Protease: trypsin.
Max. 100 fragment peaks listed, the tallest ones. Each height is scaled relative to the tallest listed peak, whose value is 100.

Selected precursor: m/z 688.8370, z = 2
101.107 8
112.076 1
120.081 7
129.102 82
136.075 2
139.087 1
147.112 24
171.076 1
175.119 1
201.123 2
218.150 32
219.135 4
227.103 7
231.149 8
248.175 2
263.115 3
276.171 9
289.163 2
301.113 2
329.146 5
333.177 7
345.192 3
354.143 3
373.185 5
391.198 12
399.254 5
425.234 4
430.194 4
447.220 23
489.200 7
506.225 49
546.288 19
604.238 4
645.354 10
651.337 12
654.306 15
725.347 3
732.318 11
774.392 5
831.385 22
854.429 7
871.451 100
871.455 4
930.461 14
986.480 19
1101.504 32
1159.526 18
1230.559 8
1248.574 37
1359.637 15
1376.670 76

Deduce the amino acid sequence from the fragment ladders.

The precursor appears at m/z 688.8370 with charge 2+; its neutral mass is 1375.659 Da.

y ladder, read from the C-terminal end, beginning with water plus a proton (19.018):
y1 147.112: +128.094 = K
y2 218.150: +71.038 = A
y3 333.177: +115.027 = D
y4 447.220: +114.043 = N
y5 546.288: +99.068 = V
y6 645.354: +99.066 = V
y7 774.392: +129.038 = E
y8 871.451: +97.059 = P
y9 986.480: +115.029 = D
y10 1101.504: +115.024 = D
y11 1248.574: +147.070 = F
Difference between MH+ and the last y ion: 128.09 = K

b series, reading in from the N-terminus, initial value a proton (1.007):
b2 276.171: +275.164 = perhaps F + K (order unknown)
b3 391.198: +115.027 = D
b4 506.225: +115.027 = D
b6 732.318: +226.093 = perhaps E + P (order unknown)
b7 831.385: +99.067 = V
b8 930.461: +99.076 = V
b10 1159.526: +229.065 = perhaps D + N (order unknown)
b11 1230.559: +71.033 = A
From: last b ion; to: whole peptide (MH+ - H2O); difference: 128.10 = K

KFDDPEVVNDAK, calculated mass 1375.662 Da, is the peptide that was matched.

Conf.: near certain, 99%
Interpreted peaks: y8+ (871.451) | y1-H2O+ (129.102) | parent+ (1376.670) | b4+ (506.225) | y11+ (1248.574) | y10+ (1101.504) | y2+ (218.150) | y1+ (147.112) | y4+ (447.220) | b7+ (831.385) | y9+ (986.480) | y5+ (546.288) | b10+ (1159.526) | PEVVND internal (654.306) | b8+ (930.461) | b3+ (391.198) | b6+ (732.318) | y6+ (645.354) | b2+ (276.171) | b11+ (1230.559) | a1+ (101.107) | F immonium (120.081) | y8-NH3+ (854.429) | y3+ (333.177) | PE internal (227.103) | b4-NH3+ (489.200) | y7+ (774.392) | VND internal (329.146) | b3-H2O+ (373.185) | y4-NH3+ (430.194) | NDA internal (301.113) | a2+ (248.175) | y2-NH3+ (201.123)